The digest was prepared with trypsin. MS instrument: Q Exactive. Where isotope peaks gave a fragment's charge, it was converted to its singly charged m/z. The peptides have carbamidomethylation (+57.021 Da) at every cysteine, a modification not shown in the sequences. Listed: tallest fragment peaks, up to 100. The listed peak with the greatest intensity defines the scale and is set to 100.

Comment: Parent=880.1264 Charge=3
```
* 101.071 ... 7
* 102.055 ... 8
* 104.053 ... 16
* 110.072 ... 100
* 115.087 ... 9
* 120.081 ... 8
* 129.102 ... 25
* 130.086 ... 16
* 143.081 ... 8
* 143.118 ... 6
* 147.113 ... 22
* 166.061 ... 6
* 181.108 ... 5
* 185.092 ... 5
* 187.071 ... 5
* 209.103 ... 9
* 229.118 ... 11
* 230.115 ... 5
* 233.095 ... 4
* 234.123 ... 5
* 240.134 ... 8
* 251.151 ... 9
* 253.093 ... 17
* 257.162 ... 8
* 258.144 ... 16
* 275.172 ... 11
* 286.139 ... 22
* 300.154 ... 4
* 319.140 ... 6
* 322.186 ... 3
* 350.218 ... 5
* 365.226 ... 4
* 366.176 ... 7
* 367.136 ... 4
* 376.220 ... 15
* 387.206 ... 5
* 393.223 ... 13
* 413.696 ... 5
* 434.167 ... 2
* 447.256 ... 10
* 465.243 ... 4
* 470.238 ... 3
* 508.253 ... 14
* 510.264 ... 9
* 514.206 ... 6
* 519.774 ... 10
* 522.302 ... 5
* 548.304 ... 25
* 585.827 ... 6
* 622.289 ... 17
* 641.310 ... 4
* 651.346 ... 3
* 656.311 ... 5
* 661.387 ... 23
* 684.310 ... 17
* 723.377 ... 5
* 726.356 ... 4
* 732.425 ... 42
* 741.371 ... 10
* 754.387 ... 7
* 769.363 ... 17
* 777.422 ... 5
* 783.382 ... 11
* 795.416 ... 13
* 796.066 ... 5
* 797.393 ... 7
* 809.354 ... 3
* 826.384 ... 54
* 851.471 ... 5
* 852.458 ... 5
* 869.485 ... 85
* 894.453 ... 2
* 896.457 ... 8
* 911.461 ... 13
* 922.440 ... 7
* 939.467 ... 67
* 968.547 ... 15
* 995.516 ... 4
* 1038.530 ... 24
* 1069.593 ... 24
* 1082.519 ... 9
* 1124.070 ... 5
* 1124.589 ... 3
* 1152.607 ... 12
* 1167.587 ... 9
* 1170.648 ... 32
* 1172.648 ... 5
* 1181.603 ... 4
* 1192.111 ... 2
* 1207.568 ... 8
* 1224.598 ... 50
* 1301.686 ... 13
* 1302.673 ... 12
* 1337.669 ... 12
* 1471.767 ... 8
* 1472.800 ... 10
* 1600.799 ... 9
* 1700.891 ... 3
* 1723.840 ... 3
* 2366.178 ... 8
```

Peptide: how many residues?
Peptide length = 24 residues.

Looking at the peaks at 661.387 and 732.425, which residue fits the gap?
It works out to 71.038, which fits alanine (A) (residue mass 71.037).

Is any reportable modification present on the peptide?
Yes, the peptide bears carbamylation on the N-terminus.

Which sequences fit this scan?
(carb)-VIHDNFGIVEGLMTTVHAITATQK - 90%

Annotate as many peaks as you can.
immonium Q	101.071
immonium E	102.055
immonium M	104.053
immonium H	110.072
a1	115.087
immonium F	120.081
y1-H2O	129.102
y1-NH3	130.086
b1	143.081
y1	147.113
internal HA-CO	181.108
internal EG	187.071
internal HA	209.103
internal VE	229.118
internal TQ	230.115
internal MT	233.095
internal IH	251.151
internal HD	253.093
y2-H2O	257.162
y2-NH3	258.144
y2	275.172
internal VEG	286.139
internal EGL	300.154
internal NFG	319.140
internal HAI	322.186
a3	365.226
internal IHD	366.176
internal HDN	367.136
y3	376.220
b3	393.223
b7²⁺	413.696
internal DNFG	434.167
y4	447.256
b8²⁺	470.238
b4	508.253
internal HDNF	514.206
b9²⁺	519.774
y5	548.304
y11²⁺	585.827
b5	622.289
y12²⁺	651.346
y6	661.387
b13-NH3²⁺	726.356
y7	732.425
a6	741.371
b6	769.363
b7-NH3	809.354
b7	826.384
y8-H2O	851.471
y8-NH3	852.458
y8	869.485
b8-NH3	922.440
b8	939.467
y9	968.547
b9	1038.530
y10	1069.593
b10	1167.587
y11	1170.648
y22²⁺	1192.111
b11-NH3	1207.568
b11	1224.598
y12	1301.686
y22-NH3	2366.178

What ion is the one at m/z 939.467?
The m/z 939.467 peak is b8, meaning the first 8 residues (VIHDNFGI), charge 1+.

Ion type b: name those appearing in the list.
b1, b3, b4, b5, b6, b7, b8, b9, b10 and b11.